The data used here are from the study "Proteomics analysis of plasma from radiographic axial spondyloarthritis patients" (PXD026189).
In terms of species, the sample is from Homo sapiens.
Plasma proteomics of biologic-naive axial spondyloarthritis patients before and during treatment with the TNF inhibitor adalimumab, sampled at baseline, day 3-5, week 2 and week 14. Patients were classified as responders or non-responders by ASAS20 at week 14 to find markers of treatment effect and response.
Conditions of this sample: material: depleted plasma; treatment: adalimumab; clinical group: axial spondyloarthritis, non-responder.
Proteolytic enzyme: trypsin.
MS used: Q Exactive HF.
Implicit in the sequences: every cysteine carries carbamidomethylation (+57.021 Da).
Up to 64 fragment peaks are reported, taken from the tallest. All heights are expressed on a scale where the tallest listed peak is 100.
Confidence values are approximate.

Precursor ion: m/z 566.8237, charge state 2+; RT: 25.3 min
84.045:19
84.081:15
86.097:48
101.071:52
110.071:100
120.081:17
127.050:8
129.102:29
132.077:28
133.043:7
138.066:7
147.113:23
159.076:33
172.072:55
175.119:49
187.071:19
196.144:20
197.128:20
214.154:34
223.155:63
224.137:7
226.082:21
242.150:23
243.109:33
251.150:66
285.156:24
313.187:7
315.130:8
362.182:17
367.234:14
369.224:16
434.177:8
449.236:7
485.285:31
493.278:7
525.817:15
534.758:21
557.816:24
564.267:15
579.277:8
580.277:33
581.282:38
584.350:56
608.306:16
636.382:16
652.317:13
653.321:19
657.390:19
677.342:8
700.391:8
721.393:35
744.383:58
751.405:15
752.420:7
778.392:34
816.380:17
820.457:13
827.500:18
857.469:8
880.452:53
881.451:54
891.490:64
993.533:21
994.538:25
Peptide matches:
1. QLAVLDKAM(+15.99)K | 99%
PTMs: oxidation on M9 | Molecular formula: C49H89N13O15S | Monoisotopic mass: 1131.6322 Da | Error: +0.6 ppm | Bond coverage: 6 of 9 | Source protein: Vitamin K-dependent protein S (PROS1, P07225) | Observed mass: 1131.633 Da | Residues the ladder does not order: Q1-L2, K7-M9
Peak assignments:
ion	m/z
y8	891.490
a1	101.071
immonium L/I	86.097
y6	721.393
a2	214.154
y1-H2O	129.102
precursor-H2O²⁺	557.816
y1	147.113
b2	242.150
immonium Q-NH3	84.045
y6-CH4SO	657.390
y8-CH4SO	827.500
y5	608.306
immonium K-NH3	84.081
y7	820.457
b3	313.187
y4	493.278
b2-H2O	224.137
Likely also present: HLEDVFSKR [z=2] - y1 175.119, b2 251.150, y5 636.382, y6 751.405, y7 880.452, y8 993.533